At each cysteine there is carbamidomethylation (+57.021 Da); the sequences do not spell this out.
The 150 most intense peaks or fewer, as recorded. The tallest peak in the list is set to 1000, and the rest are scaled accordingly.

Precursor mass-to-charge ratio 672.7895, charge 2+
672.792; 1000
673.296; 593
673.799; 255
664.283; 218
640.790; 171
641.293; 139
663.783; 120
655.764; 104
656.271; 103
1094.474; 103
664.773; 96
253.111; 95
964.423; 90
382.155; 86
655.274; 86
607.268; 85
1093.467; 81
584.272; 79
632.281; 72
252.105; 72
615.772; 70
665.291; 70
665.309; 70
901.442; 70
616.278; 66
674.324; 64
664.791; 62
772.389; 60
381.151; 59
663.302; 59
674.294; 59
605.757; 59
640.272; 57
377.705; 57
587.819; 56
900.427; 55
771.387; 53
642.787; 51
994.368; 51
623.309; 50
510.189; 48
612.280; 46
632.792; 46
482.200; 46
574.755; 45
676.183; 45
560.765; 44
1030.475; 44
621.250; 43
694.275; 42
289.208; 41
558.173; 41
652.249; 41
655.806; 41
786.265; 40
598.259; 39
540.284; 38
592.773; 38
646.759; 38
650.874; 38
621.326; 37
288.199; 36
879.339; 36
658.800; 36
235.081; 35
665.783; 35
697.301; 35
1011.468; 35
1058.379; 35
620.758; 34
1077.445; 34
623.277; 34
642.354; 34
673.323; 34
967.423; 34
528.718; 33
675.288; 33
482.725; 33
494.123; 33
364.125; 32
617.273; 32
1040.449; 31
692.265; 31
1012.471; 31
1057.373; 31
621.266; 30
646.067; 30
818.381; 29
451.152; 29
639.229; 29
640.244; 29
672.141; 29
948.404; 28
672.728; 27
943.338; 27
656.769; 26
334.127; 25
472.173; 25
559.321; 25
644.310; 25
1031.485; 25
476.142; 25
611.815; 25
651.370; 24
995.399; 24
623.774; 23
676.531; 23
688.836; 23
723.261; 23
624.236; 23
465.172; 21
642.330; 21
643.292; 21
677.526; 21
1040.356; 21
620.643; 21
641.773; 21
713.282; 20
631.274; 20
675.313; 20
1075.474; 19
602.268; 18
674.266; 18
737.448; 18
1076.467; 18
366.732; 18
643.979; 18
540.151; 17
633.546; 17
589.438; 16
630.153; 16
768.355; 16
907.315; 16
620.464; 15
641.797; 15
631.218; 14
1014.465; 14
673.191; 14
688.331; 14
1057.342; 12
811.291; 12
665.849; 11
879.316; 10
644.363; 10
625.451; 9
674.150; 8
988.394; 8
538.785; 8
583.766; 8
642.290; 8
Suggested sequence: NHEEEM(ox)K(fo)DLR [90%]
Formula: C53H85N17O22S
Calculated mass: 1343.5776 Da
Mass error: -9.8 ppm
Source protein: Keratin, type I cytoskeletal 10 (KRT10, P13645)
Taxon: Homo sapiens
Order not shown by the fragments: K7-D8, L9-R10
Assigned peaks: b2-NH3 at 235.08, b2 at 252.11, y2 at 288.20, b3-NH3 at 364.13, b3 at 381.15, y7(2+) at 482.73, b4 at 510.19, y4 at 559.32, y9-CH4SO(2+) at 583.77, y9(2+) at 615.77, y9(2+) M+1 at 616.28, b5 at 639.23, p-CH4SO(2+) at 640.79, p-CH4SO(2+) M+1 at 641.29, p-CH4SO(2+) M+2 at 641.80, y5-CH4SO at 642.35, p-H2O(2+) at 663.78, p-NH3(2+) at 664.28, p(2+) at 672.79, p(2+) M+1 at 673.30, p(2+) M+2 at 673.80, p(2+) M+3 at 674.29, y5-H2O at 688.33, y6-CH4SO at 771.39, b6 at 786.27, y7-CH4SO at 900.43, y7 at 964.42, b8-NH3 at 1040.36, b8 at 1057.37, b8 M+1 at 1058.38, y8-H2O at 1075.47, y8 at 1093.47, y8 M+1 at 1094.47

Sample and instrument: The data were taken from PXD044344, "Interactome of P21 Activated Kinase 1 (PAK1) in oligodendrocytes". The sample analysed here came from Rattus norvegicus. Recorded for this sample: material: primary oligodendrocyte culture cells; treatment: anti-PAK1 immunoprecipitation; time: 4 days in vitro; extract: PAK1 immunoprecipitate, in-gel trypsin digest. Protein cleavage by trypsin. Instrument: timsTOF Pro.